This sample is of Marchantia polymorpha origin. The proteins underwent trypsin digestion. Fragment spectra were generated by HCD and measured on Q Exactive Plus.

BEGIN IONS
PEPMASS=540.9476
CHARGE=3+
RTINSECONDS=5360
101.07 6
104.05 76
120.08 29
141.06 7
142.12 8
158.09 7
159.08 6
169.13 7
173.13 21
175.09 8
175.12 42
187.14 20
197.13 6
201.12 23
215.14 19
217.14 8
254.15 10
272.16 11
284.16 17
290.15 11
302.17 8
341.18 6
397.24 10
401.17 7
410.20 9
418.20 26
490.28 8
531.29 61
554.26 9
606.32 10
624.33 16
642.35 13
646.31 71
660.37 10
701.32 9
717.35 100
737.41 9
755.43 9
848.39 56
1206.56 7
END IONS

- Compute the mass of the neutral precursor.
  1619.821 Da, the result of (m/z minus 1.00728) times 3.

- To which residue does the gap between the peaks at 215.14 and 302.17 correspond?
  Gap 87.03: serine (S), residue mass 87.03.

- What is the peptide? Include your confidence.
  LTSIASSLMADLQDR (high)

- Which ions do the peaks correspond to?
  101.07 → immonium Q
104.05 → immonium M
141.06 → internal-AS-H2O
158.09 → y1-NH3
159.08 → internal-AS
173.13 → internal-SI-CO
175.12 → y1
187.14 → a2
197.13 → b2-H2O
201.12 → internal-SI
215.14 → b2
254.15 → internal-SIA-H2O
272.16 → internal-SIA
284.16 → b3-H2O
290.15 → y2
302.17 → b3
397.24 → b4-H2O
401.17 → y3-NH3
418.20 → y3
531.29 → y4
642.35 → b7-H2O
646.31 → y5
717.35 → y6
755.43 → b8-H2O
848.39 → y7

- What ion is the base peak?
  The ion observed at m/z 717.35 is y6. It represents the last 6 residues (ADLQDR), charge 1+.

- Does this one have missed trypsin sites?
  The peptide contains none.

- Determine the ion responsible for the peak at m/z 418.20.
  The peak at m/z 418.20 comes from y3, that is, the last 3 residues (QDR), charge 1+.